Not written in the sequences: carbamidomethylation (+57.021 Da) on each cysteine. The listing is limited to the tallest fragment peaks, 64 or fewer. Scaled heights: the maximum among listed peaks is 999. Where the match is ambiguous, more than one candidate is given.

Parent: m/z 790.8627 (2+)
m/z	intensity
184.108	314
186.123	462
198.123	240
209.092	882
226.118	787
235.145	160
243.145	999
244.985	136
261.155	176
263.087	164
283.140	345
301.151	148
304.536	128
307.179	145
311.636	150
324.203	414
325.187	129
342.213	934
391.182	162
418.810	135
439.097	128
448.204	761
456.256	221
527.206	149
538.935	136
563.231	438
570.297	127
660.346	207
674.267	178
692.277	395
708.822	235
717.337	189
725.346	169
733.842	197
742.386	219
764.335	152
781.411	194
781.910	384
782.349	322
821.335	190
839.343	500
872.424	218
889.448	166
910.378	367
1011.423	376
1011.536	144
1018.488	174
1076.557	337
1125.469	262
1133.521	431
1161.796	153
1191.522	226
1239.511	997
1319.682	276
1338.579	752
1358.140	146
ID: NKVNNTAFEDGKDE
Chance of being right: 99%
Molecular formula: C65H101N19O27 | Explained intensity: 68% | Backbone bonds with an ion: 13 of 13 | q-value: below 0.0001 | Residues the ladder does not order: none
Assigned peaks: int GK = 186.123, b2-NH3 = 226.118, b2 = 243.145, y2 = 263.087, int DGK = 301.151, b3-H2O = 324.203, b3-NH3 = 325.187, b3 = 342.213, y3 = 391.182, y4 = 448.204, b4 = 456.256, y5 = 563.231, b5 = 570.297, y6-H2O = 674.267, y6 = 692.277, b13-NH3 2+ = 708.822, b13 2+ = 717.337, y13 2+ = 733.842, b7 = 742.386, p-NH3 2+ = 782.349, y7-H2O = 821.335, y7 = 839.343, b8-NH3 = 872.424, b8 = 889.448, y8 = 910.378, y9 = 1011.423, b9 = 1018.488, y10 = 1125.469, b10 = 1133.521, y11 = 1239.511, y12 = 1338.579

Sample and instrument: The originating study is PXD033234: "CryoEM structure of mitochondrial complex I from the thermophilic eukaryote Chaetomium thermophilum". Source species: Thermochaetoides thermophila. Sample conditions: material: purified mitochondrial complex I. Enzyme used for proteolysis: trypsin. Recorded with HCD fragmentation (instrument: Orbitrap Fusion Lumos).